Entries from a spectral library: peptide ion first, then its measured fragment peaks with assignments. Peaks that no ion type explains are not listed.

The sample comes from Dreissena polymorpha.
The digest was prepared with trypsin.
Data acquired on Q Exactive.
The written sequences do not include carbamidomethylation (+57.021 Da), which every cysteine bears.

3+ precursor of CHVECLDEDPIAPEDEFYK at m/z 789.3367
183.149|49 PI-CO internal
199.107|7 PE-CO internal
211.144|23 PI internal
227.102|10 PE internal
245.077|22 DE internal
282.181|15 PIA internal
298.097|40 b2
310.176|12 y2
342.130|23 EDP internal
360.103|12 DED internal
389.148|6 VEC internal
397.164|34 b3
457.243|16 y3
457.678|6 b7++
464.208|27 y7++
471.170|21 PEDE internal
526.206|24 b4
579.713|8 b9++
586.287|14 y4
618.239|17 PEDEF internal
686.238|33 b5
701.314|13 y5
781.299|7 PEDEFY internal
799.320|27 b6
830.353|14 y6
914.347|25 b7
927.409|100 y7
998.446|66 y8
1043.388|14 b8
1111.530|11 y9
1140.407|16 b9-H2O
1158.417|68 b9
1208.585|17 y10
Estimated probability: 0.99

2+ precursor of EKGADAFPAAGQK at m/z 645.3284
101.071|5 immonium Q
129.102|100 y1-H2O
130.086|15 y1-NH3
147.113|20 y1
240.133|44 b2-H2O
244.092|4 GAD internal
258.144|11 b2
297.155|5 b3-H2O
315.165|5 b3
332.194|10 y3
368.191|3 b4-H2O
403.232|10 y4
483.215|5 b5-H2O
571.319|48 y6
580.805|5 y12++
636.313|5 precursor-H2O++
701.325|4 b7-H2O
718.382|11 y7
789.422|11 y8
904.451|6 y9
1032.508|19 y11
Estimated probability: 0.99